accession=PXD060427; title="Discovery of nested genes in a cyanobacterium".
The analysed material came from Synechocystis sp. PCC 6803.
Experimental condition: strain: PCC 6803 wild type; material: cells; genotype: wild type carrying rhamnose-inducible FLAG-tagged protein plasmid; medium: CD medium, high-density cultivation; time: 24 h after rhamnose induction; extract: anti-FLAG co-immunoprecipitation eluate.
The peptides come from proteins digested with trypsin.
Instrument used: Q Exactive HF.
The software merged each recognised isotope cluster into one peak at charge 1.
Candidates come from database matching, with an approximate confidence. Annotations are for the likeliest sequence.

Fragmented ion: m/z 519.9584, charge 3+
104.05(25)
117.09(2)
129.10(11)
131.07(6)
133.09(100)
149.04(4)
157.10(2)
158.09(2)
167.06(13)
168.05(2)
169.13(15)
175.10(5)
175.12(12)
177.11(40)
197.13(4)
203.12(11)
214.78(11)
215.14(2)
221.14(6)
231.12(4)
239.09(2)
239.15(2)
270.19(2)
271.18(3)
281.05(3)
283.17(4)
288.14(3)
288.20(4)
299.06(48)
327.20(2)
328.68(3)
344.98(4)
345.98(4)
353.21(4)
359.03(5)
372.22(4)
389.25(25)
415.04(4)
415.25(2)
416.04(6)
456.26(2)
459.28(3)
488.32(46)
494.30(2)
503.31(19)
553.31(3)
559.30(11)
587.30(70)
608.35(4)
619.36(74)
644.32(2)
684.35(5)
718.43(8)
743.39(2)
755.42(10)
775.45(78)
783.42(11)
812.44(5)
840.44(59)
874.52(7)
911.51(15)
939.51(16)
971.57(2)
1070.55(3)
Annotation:
104.05  immonium M
129.10  int(VG-CO)
157.10  int(VG)
158.09  y1-NH3
169.13  int(PV-CO)
175.12  y1
197.13  int(PV)
203.12  int(VM-CO)
215.14  int(TL)
231.12  int(VM)
270.19  b2
271.18  y2-NH3
288.14  int(GVM)
288.20  y2
372.22  y3-NH3
389.25  y3
456.26  b4
488.32  y4
559.30  a5
587.30  b5
619.36  y5
684.35  b6
718.43  y6
755.42  a7
775.45  y7
783.42  b7
812.44  a8
840.44  b8
874.52  y8
911.51  a9
939.51  b9
971.57  y9
1070.55  b10
Shortlist:
  IREGMPVGVMVTLR (confidence 99%)
Modified residues: none | Chemical formula: C67H120N20O18S2 | Theoretical neutral mass: 1556.8531 Da | Explained intensity: 63% | Backbone bonds with an ion: 11 of 13 | Protein match: Large ribosomal subunit protein uL5 (rplE, P73308) | Species: Synechocystis sp. | Observed mass: 1556.853 Da | Order taken from the database: I1-R2, E3-G4